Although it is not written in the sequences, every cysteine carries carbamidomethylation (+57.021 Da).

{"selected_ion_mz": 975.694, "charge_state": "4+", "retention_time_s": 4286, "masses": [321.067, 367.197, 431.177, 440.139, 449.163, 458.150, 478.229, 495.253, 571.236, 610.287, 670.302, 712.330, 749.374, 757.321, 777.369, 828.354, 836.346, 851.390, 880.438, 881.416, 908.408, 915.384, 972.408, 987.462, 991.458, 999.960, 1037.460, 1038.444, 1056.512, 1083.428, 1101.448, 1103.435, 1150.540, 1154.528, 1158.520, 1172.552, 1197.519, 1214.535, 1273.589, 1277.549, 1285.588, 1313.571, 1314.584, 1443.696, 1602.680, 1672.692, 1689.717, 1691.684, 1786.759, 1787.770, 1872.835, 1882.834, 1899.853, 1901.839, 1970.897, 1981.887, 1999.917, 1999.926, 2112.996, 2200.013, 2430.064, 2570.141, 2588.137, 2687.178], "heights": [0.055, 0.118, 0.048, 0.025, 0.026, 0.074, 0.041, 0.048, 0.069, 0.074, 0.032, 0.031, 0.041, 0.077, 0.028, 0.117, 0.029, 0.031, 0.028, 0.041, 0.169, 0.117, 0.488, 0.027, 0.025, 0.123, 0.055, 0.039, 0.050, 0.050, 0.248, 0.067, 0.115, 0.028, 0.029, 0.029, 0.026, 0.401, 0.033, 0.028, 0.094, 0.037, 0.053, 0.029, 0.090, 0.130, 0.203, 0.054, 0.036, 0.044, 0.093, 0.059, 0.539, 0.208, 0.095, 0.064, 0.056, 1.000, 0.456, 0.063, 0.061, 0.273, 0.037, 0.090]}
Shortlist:
1) CCKPGGWIEHYDVSPLVLSDDGTVLEGSAM(+15.99)DQYGK (99%)
Formula: C168H255N43O58S3 | Calculated monoisotopic mass: 3898.7488 Da | Share of listed intensity explained: 59% | Bonds covered: 17 of 34 | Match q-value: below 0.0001 | Protein's organism: Sordaria macrospora | Measured neutral mass: 3898.747 Da
Ions assigned: 367.20 is y3; 495.25 is y4; 610.29 is y5; 757.32 is y6; 828.35 is y7; 915.38 is y8; 972.41 is y9; 1101.45 is y10; 1214.54 is y11; 1901.84 is y18; 321.07 is b2; 449.16 is b3; 1602.68 is b13; 1689.72 is b14; 1786.76 is b15; 1899.85 is b16; 999.96 is b17 2+; 1056.51 is b18 2+; 478.23 is y4-NH3; 851.39 is y8-CH4SO; 908.41 is y9-CH4SO; 1083.43 is y10-H2O; 1150.54 is y11-CH4SO; 1197.52 is y11-NH3; 1672.69 is b14-NH3; 836.35 is b14-H2O 2+; 1882.83 is b16-NH3; 1981.89 is b17-NH3; 991.46 is b17-NH3 2+; 2570.14 is b23-NH3; 431.18 is int. LSDD; 1787.77 is b15 iso1

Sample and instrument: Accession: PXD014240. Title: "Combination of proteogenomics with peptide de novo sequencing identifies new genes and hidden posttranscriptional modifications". The biological source of the sample is Sordaria macrospora. Mycelium ground in liquid nitrogen, buffer extraction, ethanol precipitation, trypsin or GluC digestion; fractionated peptides on Ultimate 3000 nanoLC with Q Exactive HF, or unfractionated on Orbitrap Fusion Lumos for label-free quantification and PRM; PEAKS searches. Sample details: strain: R19027 (wild type); genotype: wild type; genome: PRJNA391581; material: mycelium; time: 7 days; medium: BMM liquid medium; method: trypsin digestion, pH 8. enzyme=trypsin.